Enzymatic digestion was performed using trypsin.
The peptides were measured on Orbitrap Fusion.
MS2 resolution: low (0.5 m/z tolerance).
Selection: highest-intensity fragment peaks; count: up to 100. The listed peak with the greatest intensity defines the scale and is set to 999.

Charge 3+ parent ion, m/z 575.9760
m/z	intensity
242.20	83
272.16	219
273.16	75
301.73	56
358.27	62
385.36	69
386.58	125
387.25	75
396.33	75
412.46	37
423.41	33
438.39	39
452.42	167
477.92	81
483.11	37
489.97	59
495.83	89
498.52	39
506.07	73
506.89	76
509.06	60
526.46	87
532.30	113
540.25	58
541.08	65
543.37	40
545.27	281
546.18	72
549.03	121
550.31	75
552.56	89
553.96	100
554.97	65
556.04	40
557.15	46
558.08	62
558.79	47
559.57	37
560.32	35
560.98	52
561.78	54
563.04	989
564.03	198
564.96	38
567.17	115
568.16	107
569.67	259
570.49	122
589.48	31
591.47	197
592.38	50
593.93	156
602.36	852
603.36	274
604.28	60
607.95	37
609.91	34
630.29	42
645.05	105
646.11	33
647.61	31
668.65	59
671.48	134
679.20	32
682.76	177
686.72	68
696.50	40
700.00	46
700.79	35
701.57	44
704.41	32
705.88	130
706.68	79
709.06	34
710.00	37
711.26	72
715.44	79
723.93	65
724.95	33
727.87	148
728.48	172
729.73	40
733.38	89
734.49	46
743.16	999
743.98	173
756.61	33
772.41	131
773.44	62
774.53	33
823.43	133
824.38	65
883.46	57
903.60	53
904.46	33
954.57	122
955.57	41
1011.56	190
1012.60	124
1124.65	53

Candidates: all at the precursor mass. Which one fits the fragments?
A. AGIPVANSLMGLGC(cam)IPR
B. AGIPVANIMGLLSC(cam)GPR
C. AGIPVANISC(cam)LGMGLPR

A fits best.

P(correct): 99%
Assigned peaks: {"b3": 242.20, "y2": 272.16, "y8++": 452.42, "b10++": 477.92, "y4": 545.27, "y4 isotope": 546.18, "y10++": 552.56, "b12-H2O++": 553.96, "b12++": 563.04, "b13++": 591.47, "y5": 602.36, "y5 isotope": 603.36, "y12++": 645.05, "b14++": 671.48, "y6": 715.44, "b15++": 727.87, "y14++": 743.16, "y7": 772.41, "y7 isotope": 773.44, "b9": 823.43, "b9 isotope": 824.38, "b10": 954.57, "b10 isotope": 955.57, "b11": 1011.56, "b11 isotope": 1012.60, "b12": 1124.65}